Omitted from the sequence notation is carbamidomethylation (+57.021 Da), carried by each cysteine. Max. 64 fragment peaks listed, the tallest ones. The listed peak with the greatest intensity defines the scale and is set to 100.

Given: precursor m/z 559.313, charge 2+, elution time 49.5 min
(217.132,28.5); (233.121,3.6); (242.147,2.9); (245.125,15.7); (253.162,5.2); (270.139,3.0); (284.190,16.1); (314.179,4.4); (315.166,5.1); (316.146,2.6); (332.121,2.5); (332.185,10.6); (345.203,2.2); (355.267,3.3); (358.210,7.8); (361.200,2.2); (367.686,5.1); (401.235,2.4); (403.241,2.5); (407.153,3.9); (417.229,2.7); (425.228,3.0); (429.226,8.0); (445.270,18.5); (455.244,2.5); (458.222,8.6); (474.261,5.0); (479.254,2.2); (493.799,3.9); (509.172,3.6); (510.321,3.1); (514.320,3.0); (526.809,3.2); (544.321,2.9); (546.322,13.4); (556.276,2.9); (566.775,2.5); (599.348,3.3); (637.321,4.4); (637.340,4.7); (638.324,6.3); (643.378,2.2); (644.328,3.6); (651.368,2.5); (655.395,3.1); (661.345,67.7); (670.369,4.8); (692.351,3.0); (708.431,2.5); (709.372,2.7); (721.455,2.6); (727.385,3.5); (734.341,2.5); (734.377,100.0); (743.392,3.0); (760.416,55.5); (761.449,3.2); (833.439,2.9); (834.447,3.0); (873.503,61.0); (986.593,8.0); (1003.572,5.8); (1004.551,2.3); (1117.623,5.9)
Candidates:
1. MLLVDTIQGK [0.99]
Modifications: none; Elemental formula: C49H88N12O15S; Calculated mass: 1116.6213 Da; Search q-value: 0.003; Measured neutral mass: 1116.611 Da; Order not shown by the fragments: I7-K10
Peaks accounted for:
* 242.147 = internal-IQ
* 314.179 = y3-H2O
* 315.166 = y3-NH3
* 316.146 = internal-VDT
* 358.210 = b3
* 445.270 = y4
* 458.222 = internal-DTIQ
* 493.799 = y9²⁺
* 546.322 = y5
* 644.328 = y6-NH3
* 661.345 = y6
* 743.392 = y7-NH3
* 760.416 = y7
* 873.503 = y8
* 986.593 = y9
* 1117.623 = p

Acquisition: Enzyme used for proteolysis: trypsin.